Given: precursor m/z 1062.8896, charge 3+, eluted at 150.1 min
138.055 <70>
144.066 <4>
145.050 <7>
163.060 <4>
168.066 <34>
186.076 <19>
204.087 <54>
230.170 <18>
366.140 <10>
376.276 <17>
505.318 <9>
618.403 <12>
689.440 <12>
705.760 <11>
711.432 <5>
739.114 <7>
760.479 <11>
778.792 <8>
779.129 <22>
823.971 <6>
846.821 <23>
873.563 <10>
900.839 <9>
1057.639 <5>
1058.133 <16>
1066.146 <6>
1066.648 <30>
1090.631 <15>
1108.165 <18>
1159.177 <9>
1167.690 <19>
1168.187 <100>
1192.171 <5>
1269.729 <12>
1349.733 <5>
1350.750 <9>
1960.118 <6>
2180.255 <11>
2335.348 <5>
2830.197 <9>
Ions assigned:
y(1) +K[TMT6plex] 376.28
y(2) +E 505.32
y(3) +L 618.40
y(4) +A 689.44
y(5) +A 760.48
y(6) +L 873.56
HexNAc fragment 138.06
HexNAc fragment 144.07
HexNAc-2H2O 168.07
HexNAc-H2O 186.08
HexNAc 204.09
HexHexNAc 366.14
Y0^3 711.43
Y1^3 779.13
Y2^3 846.82
Y3^3 900.84
Y0^2 1066.65
Y1^2 1168.19
Y2^2 1269.73
Y3^2 1350.75
tag ion 230.17
Candidates:
- [TMT6plex]-N[Glycan:HexNAc2Hex4]STK[TMT6plex]QEILAALEK[TMT6plex], strong
Monoisotopic mass: 3185.6521 Da
Intensity explained: 74%
Cleavages seen: 6 of 12
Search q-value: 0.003
Residues the ladder does not order: N1-I7

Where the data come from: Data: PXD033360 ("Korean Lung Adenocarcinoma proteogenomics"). Species of origin: Homo sapiens. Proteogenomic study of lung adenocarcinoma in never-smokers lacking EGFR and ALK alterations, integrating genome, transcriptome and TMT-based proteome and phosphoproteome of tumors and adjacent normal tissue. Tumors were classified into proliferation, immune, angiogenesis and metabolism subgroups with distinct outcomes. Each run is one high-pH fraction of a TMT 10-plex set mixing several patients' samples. Recorded for this sample: material: lung tissue; clinical group: never-smoker lung adenocarcinoma without EGFR or ALK alteration; extract: tryptic peptides, high-pH reversed-phase fraction, global proteome; fraction: 8. The proteins were cleaved with trypsin. Precursors were fragmented using HCD; instrument: Q Exactive.